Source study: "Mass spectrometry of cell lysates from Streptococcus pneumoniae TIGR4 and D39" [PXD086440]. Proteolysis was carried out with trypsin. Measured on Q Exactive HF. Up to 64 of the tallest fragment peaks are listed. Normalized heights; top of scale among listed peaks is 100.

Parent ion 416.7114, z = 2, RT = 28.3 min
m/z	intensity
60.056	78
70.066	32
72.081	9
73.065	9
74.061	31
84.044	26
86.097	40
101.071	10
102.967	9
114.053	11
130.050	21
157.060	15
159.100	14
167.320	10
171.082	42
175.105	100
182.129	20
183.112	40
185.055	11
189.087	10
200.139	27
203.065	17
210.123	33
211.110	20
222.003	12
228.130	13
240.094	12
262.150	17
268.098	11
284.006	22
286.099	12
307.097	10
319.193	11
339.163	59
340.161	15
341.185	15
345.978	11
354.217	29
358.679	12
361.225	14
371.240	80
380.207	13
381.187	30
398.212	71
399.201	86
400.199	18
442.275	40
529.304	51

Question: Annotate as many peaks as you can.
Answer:
y3	371.240
y5	529.304
y4	442.275
imm P	70.066
imm T	74.061
y3-17	354.217
b2	203.065
b3-18	286.099
b2-18	185.055
imm V	72.081

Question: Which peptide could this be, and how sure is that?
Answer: DSTSAPVR
Certainty: 98%

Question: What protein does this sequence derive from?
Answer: Glutamyl-tRNA(Gln) amidotransferase subunit A (gatA, Q04M41, Streptococcus pneumoniae), residues 235 to 242.

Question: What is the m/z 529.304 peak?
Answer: What appears at m/z 529.304 is y5, namely the last 5 residues (SAPVR), charge 1+.